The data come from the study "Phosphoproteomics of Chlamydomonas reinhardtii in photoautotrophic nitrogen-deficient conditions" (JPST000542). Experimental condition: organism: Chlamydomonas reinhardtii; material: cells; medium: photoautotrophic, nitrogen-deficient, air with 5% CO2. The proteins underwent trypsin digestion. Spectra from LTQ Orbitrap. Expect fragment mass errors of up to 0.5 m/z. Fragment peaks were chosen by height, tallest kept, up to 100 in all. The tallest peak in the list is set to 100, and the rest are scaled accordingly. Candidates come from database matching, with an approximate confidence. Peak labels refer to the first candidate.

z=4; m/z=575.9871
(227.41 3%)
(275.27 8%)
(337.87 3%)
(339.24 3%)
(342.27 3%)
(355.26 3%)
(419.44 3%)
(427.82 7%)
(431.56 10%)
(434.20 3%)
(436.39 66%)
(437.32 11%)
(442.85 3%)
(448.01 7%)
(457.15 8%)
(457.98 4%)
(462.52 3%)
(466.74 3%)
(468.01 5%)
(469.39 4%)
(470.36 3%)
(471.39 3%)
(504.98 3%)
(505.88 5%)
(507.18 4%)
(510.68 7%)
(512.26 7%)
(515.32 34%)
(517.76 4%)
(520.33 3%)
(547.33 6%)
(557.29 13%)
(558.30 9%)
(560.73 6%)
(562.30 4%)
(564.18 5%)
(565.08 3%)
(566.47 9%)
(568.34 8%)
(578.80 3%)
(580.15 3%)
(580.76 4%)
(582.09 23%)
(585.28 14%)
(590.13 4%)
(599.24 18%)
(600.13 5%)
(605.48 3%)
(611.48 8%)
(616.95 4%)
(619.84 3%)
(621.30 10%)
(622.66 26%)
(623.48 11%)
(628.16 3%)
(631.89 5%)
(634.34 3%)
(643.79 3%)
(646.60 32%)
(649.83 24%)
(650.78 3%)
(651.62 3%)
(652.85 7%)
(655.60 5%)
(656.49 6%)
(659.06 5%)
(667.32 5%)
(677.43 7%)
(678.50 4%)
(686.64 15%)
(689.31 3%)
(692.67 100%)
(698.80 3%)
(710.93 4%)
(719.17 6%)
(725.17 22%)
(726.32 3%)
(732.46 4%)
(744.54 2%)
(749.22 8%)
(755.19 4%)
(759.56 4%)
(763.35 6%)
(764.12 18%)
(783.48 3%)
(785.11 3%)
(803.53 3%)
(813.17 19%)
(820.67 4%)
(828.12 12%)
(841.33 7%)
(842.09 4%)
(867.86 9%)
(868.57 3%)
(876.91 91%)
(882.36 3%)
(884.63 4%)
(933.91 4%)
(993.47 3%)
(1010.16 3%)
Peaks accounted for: 436.39 = y3 +FNR; 677.43 = y6 +GAL; 582.09 = y10^2; 646.60 = y11^2 +E; 431.56 = y11^3; 568.34 = y14^3 +S[+79.9663]DE; 611.48 = y15^3 +E; 649.83 = y16^3 +D; 725.17 = y18^3 +PE; 355.26 = b4; 599.24 = b6 +DE; 813.17 = b14^2; 876.91 = b16^2 +GA; 764.12 = b14-H3PO4^2; 828.12 = b16-H3PO4^2; 692.67 = y17^3 or y18-H3PO4^3; 867.86 = b16-H2O^2 or y15-H3PO4^2; 437.32 = y3 M+1; 600.13 = b6 M+1; 678.50 = y6 M+1
First choice: GAPEDES[+79.9663]DEEDDRVGALFNR
ID confidence: secure, 99%
Modified residues: phosphorylation on S7
Molecular formula: C90H138N27O42P
Calculated monoisotopic mass: 2299.9230 Da
Mass error: -1.6 ppm
Matched intensity: 53%
Cleavages seen: 9 of 19
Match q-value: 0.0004